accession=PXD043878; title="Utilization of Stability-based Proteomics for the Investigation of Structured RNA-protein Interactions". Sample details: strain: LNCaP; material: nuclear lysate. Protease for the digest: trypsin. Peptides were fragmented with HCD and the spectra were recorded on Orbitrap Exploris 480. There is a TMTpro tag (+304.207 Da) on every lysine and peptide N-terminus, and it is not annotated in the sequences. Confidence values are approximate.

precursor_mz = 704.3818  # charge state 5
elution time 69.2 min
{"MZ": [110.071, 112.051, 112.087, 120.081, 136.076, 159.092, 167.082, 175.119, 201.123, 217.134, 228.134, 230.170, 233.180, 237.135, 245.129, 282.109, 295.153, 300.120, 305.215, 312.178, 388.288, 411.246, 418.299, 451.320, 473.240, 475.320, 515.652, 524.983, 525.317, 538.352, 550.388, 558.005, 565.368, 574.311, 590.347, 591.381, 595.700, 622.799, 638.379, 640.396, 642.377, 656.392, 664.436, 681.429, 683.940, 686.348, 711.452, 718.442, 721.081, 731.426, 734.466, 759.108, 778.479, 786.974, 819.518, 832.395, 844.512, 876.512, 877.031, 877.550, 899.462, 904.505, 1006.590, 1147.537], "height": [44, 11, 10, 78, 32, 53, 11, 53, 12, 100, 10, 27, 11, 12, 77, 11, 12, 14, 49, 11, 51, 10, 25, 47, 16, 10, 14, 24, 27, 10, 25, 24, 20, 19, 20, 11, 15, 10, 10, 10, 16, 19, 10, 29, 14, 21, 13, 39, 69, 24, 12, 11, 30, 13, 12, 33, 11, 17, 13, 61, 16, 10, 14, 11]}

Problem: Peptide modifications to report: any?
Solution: None to report.

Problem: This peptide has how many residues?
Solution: Number of residues: 25.

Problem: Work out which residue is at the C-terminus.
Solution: Arginine [R].

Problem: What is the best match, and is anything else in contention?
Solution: GLDISNVKHVINFDLPSDIEEYVHR - 0.98

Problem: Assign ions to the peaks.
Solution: 120.081 -> imm. F, 721.081 -> b14³⁺, 175.119 -> y1, 305.215 -> tag ion, 110.071 -> imm. H, 718.442 -> b8²⁺, 832.395 -> y6, 136.076 -> imm. Y, 525.317 -> b9³⁺ 13C, 524.983 -> b9³⁺, 558.005 -> b10³⁺, 590.347 -> b3, 574.311 -> y4, 876.512 -> a6, 473.240 -> y7²⁺, 595.700 -> b11³⁺, 300.120 -> internal PSD, 786.974 -> b9²⁺, 295.153 -> y2-NH3, 1147.537 -> y9, 312.178 -> y2, 282.109 -> internal PSD-H2O, 411.246 -> y3, 904.505 -> b6, 622.799 -> y10²⁺, 112.087 -> imm. R-NH3, 475.320 -> b2